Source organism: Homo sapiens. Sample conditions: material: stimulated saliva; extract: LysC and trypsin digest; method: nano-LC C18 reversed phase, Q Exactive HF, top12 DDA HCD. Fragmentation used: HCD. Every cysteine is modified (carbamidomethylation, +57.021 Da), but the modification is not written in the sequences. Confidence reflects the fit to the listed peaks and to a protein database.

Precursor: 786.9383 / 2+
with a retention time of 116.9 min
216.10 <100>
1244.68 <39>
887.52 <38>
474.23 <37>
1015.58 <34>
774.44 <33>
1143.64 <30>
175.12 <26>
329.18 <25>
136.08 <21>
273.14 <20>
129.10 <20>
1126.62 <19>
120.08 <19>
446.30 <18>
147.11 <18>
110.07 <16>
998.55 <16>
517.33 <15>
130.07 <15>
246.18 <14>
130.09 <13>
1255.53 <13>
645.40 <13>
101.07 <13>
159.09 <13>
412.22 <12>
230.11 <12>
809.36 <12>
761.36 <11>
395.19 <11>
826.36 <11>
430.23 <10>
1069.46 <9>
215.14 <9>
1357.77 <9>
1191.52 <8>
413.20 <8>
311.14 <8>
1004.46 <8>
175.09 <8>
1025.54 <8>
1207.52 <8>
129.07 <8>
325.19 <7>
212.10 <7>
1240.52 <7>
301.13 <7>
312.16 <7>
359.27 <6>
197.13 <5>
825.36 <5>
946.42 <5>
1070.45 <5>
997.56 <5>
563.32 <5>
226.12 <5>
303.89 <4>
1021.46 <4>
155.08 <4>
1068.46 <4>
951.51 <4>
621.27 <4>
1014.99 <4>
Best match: TNLTQQLEQASIVK, probability 99%
PTMs: none | Chemical formula: C67H117N19O24 | Theoretical neutral mass: 1571.8519 Da | Mass error: +6.5 ppm | Protein: Desmoplakin (DSP, P15924) | Protein positions: 1613-1626 | Organism: Homo sapiens | Observed mass: 1571.862 Da | Stretches of unproven order: T1-N2
Peaks accounted for:
ion	m/z
y1	147.11
y2	246.18
y3	359.27
y4	446.30
y5	517.33
y6	645.40
y7	774.44
y8	887.52
y9	1015.58
y10	1143.64
y11	1244.68
y12	1357.77
b2	216.10
b3	329.18
b4	430.23
y1-H2O	129.10
y1-NH3	130.09
y9-H2O	997.56
y9-NH3	998.55
y10-NH3	1126.62
y10-H2O 2+	563.32
b3-NH3	312.16
b4-H2O	412.22
b4-NH3	413.20
int. LT-H2O	197.13
int. TQ-H2O	212.10
int. LT	215.14
int. TQ	230.11
Q immonium	101.07